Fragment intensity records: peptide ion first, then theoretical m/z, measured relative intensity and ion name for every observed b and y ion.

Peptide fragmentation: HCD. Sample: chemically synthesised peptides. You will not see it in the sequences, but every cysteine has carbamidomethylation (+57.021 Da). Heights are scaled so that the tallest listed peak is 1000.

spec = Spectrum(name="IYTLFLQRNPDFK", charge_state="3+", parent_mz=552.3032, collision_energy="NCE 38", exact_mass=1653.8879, mz_array=[147.113,277.155,294.181,378.202,506.261,509.277,582.812,620.304,639.354,689.878,771.409,776.405,904.464,1017.548,1164.616,1277.700], intensity_array=[500,260,1000,90,180,30,190,40,90,140,40,150,270,350,390,90], annotation=["y1","b2","y2","b3","y4","y8++","y9++","y5","y10++","y11++","y12++","y6","y7","y8","y9","y10"])

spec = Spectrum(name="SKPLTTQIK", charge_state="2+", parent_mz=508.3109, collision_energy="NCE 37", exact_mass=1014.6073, mz_array=[147.113,216.134,260.197,313.187,388.255,400.747,489.303,590.351,703.435,800.488], intensity_array=[280,320,100,30,100,220,170,520,350,1000], annotation=["y1","b2","y2","b3","y3","y7++","y4","y5","y6","y7"])

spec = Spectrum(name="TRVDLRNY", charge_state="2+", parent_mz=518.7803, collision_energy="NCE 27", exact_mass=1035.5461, mz_array=[182.081,258.156,371.222,428.243,472.251,565.309,585.336,680.336,779.405], intensity_array=[50,60,190,170,1000,970,60,80,180], annotation=["y1","b2","b6++","b7++","b4","y4","b5","y5","y6"])

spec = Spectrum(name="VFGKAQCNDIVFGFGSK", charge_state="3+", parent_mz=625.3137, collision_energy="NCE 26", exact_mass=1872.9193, mz_array=[147.113,234.145,247.144,291.166,304.166,321.666,371.200,396.197,438.235,453.219,495.256,503.298,510.732,567.274,616.808,622.292,631.356,642.325,741.393,785.888,791.387,814.398,854.477,887.933,905.430,969.504,1020.457,1083.547,1133.541,1232.609,1243.578,1371.636,1442.673], intensity_array=[10,20,220,70,20,20,30,10,40,20,200,20,330,70,30,20,40,550,750,30,20,1000,160,640,10,80,230,30,70,20,20,10,20], annotation=["y1","y2","b2","y3","b3","y6++","y7++","b7++","y4","b8++","y5","b5","b9++","b10++","b11++","y11++","b6","y6","y7","y14++","b7","y15++","y8","y16++","b8","y9","b9","y10","b10","b11","y11","y12","y13"])

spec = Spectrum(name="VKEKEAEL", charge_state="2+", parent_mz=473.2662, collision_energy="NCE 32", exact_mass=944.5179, mz_array=[132.102,228.171,261.145,343.198,357.213,407.719,423.732,461.224,485.308,589.319,685.388,718.362,814.430,846.457], intensity_array=[570,220,40,50,120,190,850,40,60,240,160,1000,360,560], annotation=["y1","b2","y2","b6++","b3","b7++","y7++","y4","b4","y5","b6","y6","b7","y7"])

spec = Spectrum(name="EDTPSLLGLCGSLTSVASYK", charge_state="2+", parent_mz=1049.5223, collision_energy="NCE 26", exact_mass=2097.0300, mz_array=[147.113,245.077,310.176,346.124,397.208,468.245,530.209,567.314,643.293,654.346,728.379,755.393,756.377,784.921,813.399,868.477,876.964,926.483,927.487,955.509,1012.531,1086.514,1172.562,1230.567,1285.646,1342.667,1343.651,1455.751,1568.835,1655.867,1752.920], intensity_array=[50,20,50,40,110,190,20,40,100,70,70,90,170,20,60,80,710,60,130,50,270,50,480,20,170,1000,280,390,60,40,40], annotation=["y1","b2","y2","b3","y3","y4","b5","y5","b6","y6","y14++","y7","b7","y15++","b8","y8","y17++","b9","y18++","y9","y10","b10","y11","b12","y12","y13","b13","y14","y15","y16","y17"])

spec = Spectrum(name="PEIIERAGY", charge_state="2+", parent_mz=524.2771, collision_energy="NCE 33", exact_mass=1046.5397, mz_array=[182.081,227.103,239.103,340.187,369.711,433.740,453.271,466.241,595.283,708.367,821.452,866.473,950.494], intensity_array=[40,730,20,160,20,20,10,80,270,650,1000,20,600], annotation=["y1","b2","y2","b3","b6++","b8++","b4","y4","y5","y6","y7","b8","y8"])

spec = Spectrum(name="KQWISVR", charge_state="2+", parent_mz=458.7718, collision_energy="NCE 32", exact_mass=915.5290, mz_array=[175.119,257.161,274.187,361.219,443.240,474.303,643.356,660.383,788.441], intensity_array=[172,86,22,151,22,247,43,1000,624], annotation=["y1","b2","y2","y3","b3","y4","b5","y5","y6"])

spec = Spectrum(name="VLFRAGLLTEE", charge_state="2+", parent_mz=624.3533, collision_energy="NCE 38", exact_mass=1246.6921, mz_array=[148.060,213.160,277.103,322.698,360.228,378.151,486.305,491.235,516.329,587.366,644.388,757.472,870.556,888.479,971.604,1035.547,1100.646,1148.631], intensity_array=[620,266,152,13,13,127,25,13,215,51,228,1000,696,127,291,443,127,76], annotation=["y1","b2","y2","b6++","b3","y3","b9++","y4","b4","b5","b6","b7","b8","y8","b9","y9","b10","y10"])

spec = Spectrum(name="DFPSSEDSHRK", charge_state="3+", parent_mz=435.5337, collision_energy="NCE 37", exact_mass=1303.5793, mz_array=[147.113,220.640,263.103,264.156,303.214,321.670,386.191,429.707,440.273,473.223,521.749,527.305,642.332,771.374,858.406,945.438], intensity_array=[250,110,150,240,190,110,120,390,230,700,290,800,550,300,650,1000], annotation=["y1","y3++","b2","y4++","y2","y5++","y6++","y7++","y3","y8++","y9++","y4","y5","y6","y7","y8"])

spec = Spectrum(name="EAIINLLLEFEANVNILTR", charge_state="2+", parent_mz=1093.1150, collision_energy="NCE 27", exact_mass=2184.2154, mz_array=[175.119,201.087,276.167,314.171,389.251,427.255,502.335,541.298,616.378,654.382,715.446,767.466,829.489,880.550,900.526,1009.593,1029.569,1156.661,1176.637,1305.680,1418.764,1531.848,1569.852,1644.932,1758.975], intensity_array=[111,139,139,361,389,139,83,306,333,556,167,417,306,167,556,139,583,56,917,1000,889,528,83,139,194], annotation=["y1","b2","y2","b3","y3","b4","y4","b5","y5","b6","y6","b7","y7","b8","y8","b9","y9","b10","y10","y11","y12","y13","b14","y14","y15"])